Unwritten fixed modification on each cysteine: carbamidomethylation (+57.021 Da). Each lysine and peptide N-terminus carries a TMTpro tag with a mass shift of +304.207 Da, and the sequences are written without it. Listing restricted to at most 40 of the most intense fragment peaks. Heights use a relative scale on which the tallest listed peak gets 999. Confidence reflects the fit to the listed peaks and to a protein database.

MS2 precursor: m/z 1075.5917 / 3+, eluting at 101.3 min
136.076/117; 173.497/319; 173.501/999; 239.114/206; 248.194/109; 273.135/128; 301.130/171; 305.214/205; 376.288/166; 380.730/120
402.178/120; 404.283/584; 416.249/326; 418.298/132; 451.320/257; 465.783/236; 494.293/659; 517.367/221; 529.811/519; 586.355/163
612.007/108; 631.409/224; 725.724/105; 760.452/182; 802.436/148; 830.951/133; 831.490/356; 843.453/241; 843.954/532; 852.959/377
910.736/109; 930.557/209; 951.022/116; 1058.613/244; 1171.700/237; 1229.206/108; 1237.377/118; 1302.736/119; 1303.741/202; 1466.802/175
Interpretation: VLNEAVGALMYHTITLTREDLEK (prob. 90%)
Mods: only the fixed ones; Molecular formula: C131[13C]14H240N32[15N]4O43S; Precursor mass error: -7.4 ppm; Bond coverage: 10 of 22; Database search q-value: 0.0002; Protein's organism: Rattus norvegicus; Measured neutral mass: 3223.753 Da; Residues whose order the peaks leave open: G7-A8, Y11-E22
Labelled peaks: 451.320 is y1; 404.283 is b1; 517.367 is b2; 631.409 is b3; 760.452 is b4; 831.490 is b5; 930.557 is b6; 1058.613 is b8; 1171.700 is b9; 1302.736 is b10; 843.453 is b13-H2O++; 376.288 is a1; 402.178 is int. YHT; 136.076 is imm(Y); 305.214 is tag ion

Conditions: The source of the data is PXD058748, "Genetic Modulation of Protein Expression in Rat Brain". Species sampled: Rattus norvegicus. Conditions of this sample: material: whole brain. The peptides come from proteins digested with trypsin. These are HCD spectra acquired on Orbitrap Fusion.